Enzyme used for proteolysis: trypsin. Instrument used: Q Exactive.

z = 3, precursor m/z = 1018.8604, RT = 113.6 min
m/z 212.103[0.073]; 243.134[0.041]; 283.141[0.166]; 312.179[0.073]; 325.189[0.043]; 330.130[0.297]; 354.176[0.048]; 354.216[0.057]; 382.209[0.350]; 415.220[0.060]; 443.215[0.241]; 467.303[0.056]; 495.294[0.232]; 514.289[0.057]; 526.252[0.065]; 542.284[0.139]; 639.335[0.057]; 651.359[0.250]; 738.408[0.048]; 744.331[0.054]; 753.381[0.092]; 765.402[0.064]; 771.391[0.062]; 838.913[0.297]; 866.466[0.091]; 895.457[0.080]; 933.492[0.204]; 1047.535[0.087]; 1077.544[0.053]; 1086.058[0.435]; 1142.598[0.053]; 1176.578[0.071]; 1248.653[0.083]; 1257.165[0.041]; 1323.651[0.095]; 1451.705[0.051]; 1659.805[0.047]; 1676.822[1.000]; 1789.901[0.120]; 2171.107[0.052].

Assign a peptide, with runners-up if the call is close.
AEELVQTIPNAVIPQQFENPANPEIHR, 99%

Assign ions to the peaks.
{"int. PN": 212.103, "int. EL": 243.134, "int. PNA": 283.141, "y2": 312.179, "int. IPN": 325.189, "b3": 330.130, "int. PQQ": 354.176, "int. PNAV": 382.209, "a4": 415.220, "b4": 443.215, "int. PNAVI": 495.294, "a5": 514.289, "b5": 542.284, "y5": 651.359, "int. PQQFEN": 744.331, "b7-H2O": 753.381, "y6": 765.402, "b7": 771.391, "y14²⁺": 838.913, "b8-H2O": 866.466, "y15²⁺": 895.457, "y8": 933.492, "y9": 1047.535, "y19²⁺": 1086.058, "y20²⁺": 1142.598, "y10": 1176.578, "b12-NH3": 1248.653, "y11": 1323.651, "y12": 1451.705, "y14-NH3": 1659.805, "y14": 1676.822, "y15": 1789.901, "y19": 2171.107}

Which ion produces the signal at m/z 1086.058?
The m/z 1086.058 peak is y19²⁺, meaning the last 19 residues (PNAVIPQQFENPANPEIHR), charge 2+.